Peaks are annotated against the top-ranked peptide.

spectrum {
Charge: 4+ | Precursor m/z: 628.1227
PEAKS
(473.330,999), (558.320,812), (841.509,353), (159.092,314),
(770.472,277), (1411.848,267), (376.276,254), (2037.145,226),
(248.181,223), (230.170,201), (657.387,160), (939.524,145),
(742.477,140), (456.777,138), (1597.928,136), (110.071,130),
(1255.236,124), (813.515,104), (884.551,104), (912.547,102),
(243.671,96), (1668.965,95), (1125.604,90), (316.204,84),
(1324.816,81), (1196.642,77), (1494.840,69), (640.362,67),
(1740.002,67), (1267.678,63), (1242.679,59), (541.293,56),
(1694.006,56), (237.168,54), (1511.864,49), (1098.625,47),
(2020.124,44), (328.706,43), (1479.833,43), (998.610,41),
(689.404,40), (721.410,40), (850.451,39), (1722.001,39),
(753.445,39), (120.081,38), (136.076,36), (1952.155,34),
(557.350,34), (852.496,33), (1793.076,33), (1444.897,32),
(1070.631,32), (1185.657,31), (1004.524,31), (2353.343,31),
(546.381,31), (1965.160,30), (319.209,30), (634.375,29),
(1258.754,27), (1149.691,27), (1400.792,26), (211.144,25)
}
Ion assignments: y2 = 473.330, b3 = 558.320, b6 = 841.509, imm W = 159.092, b5 = 770.472, y11 = 1411.848, y1 = 376.276, b17 = 2037.145, tag ion = 230.170, b4 = 657.387, a5 = 742.477, b7++ = 456.777, y12 = 1597.928, parent++ = 1255.236, a6 = 813.515, a7 = 884.551, b7 = 912.547, y13 = 1668.965, y10 = 1324.816, b12-NH3 = 1494.840, b4-NH3 = 640.362, y14 = 1740.002, b10 = 1242.679, b3-NH3 = 541.293, a14 = 1694.006, y2++ = 237.168, b12 = 1511.864, b8 = 1098.625, b17-NH3 = 2020.124, y7 = 998.610, y4 = 689.404, b14 = 1722.001, b5-NH3 = 753.445, y16 = 1952.155, b14-H2O++ = 852.496, a8 = 1070.631, b9 = 1185.657, int PL = 211.144
What it could be:
#1 (tmt)-RGDVLAAWSGIRPLVTDPK(tmt) (prob. 99%)
PTMs: a TMT 6/10/11-plex tag on the N-terminus and a TMT 6/10/11-plex tag on K19 | Elemental formula: C108[13C]8H191N29[15N]2O30 | Explained intensity: 79% | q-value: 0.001 | Organism: Homo sapiens | Order not shown by the fragments: R1-D3, I11-R12, P13-L14, T16-D17

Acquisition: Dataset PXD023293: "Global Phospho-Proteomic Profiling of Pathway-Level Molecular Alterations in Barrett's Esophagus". The material is from Homo sapiens. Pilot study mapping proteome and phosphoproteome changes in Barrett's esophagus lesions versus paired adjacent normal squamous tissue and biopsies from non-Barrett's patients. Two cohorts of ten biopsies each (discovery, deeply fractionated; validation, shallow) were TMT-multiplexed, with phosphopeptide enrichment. Experimental condition: material: esophageal biopsy; multiplexed: Barrett's esophagus, paired adjacent normal and non-Barrett's control biopsies. The peptides result from digestion with trypsin. The experiment used Q Exactive HF-X as its mass spectrometer. Where isotope peaks gave a fragment's charge, it was converted to its singly charged m/z.